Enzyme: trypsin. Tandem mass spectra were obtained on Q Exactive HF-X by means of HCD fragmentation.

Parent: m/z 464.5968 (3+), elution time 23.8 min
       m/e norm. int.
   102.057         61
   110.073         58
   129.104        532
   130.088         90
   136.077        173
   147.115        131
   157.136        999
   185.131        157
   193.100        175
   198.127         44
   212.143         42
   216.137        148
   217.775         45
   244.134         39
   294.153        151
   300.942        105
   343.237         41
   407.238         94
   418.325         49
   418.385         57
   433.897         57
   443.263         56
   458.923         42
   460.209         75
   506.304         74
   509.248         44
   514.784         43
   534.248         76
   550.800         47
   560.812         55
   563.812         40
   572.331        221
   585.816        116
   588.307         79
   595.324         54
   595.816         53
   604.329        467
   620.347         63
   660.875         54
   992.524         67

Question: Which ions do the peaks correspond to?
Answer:
157.136: a2
129.104: y1-18
604.329: y10^2+
572.331: y10-64^2+
185.131: b2
294.153: y2
216.137: SK internal
147.115: y1
407.238: y3
130.088: y1-17
460.209: SKED internal
506.304: y4
992.524: y8
620.347: y5
102.057: imm. E
443.263: prec-64^3+
560.812: y9^2+
595.324: y10-18^2+
660.875: y11^2+
595.816: y10-17^2+
198.127: SK-18 internal
458.923: prec-17^3+
343.237: y3-64
244.134: DK internal

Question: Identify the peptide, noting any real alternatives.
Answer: {"AISKEDKNVIM(+15.99)K": 0.99}

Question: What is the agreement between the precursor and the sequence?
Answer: Calculation gives m/z 464.5903, hence an error of +14.0 ppm.